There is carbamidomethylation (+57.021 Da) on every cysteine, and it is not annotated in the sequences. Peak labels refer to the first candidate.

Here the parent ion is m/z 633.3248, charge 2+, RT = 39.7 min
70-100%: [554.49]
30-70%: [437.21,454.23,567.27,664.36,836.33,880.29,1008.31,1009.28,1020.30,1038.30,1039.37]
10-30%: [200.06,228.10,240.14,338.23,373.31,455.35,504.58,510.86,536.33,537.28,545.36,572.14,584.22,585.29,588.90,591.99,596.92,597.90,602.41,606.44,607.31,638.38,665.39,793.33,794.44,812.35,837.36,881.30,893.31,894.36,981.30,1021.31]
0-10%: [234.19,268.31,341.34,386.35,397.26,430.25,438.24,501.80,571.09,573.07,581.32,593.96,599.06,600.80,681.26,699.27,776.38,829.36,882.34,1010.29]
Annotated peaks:
| m/z | ion |
|---|---|
| 338.23 | y2 +YR |
| 437.21 | y3 +V |
| 536.33 | y4 +V |
| 607.31 | y5 +A |
| 664.36 | y6 +G |
| 793.33 | y7 +E |
| 397.26 | y7++ |
| 880.29 | y8 +S |
| 1038.30 | y10 +GT |
| 228.10 | b2 +NL |
| 829.36 | b9 |
| 776.38 | y7-NH3 |
| 584.22 | b6-H2O |
| 585.29 | b6-NH3 |
| 812.35 | b9-NH3 |
| 200.06 | a2 |
| 438.24 | y3 M+1 |
| 537.28 | y4 M+1 |
| 665.39 | y6 M+1 |
| 881.30 | y8 M+1 |
| 1039.37 | y10 M+1 |
Potential peptides:
1. NLGTSEGAVVYR | confident
Modifications: none | Chemical formula: C54H88N16O19 | Intensity explained: 35% | Cleavages seen: 8 of 11 | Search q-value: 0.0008 | From protein: Poly(3-hydroxyalkanoate) polymerase 1 (phaA, Q88D25) | Species: Pseudomonas putida | Order not shown by the fragments: N1-L2, G3-T4, Y11-R12

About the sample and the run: This sample is of Pseudomonas putida KT2440 origin. The study identifies proteins interacting with the PHA granule phasin PhaF in Pseudomonas putida KT2440 by His6-PhaF pull-down compared with no-bait controls on Ni-Sepharose. Separately, the PHA granule-associated proteome was determined using granules isolated by glycerol or sucrose gradient methods from cells grown under nitrogen-limited, PHA-accumulating conditions. Recorded for this sample: strain: KT2440; material: PHA granules; medium: M63 nitrogen-limited minimal medium with 15 mM sodium octanoate; time: 24 hours; extract: glycerol gradient granule isolation. The peptides result from digestion with trypsin. Peptides were fragmented with CID and the spectra were recorded on LTQ Orbitrap Velos. MS2 resolution: low (0.5 m/z tolerance).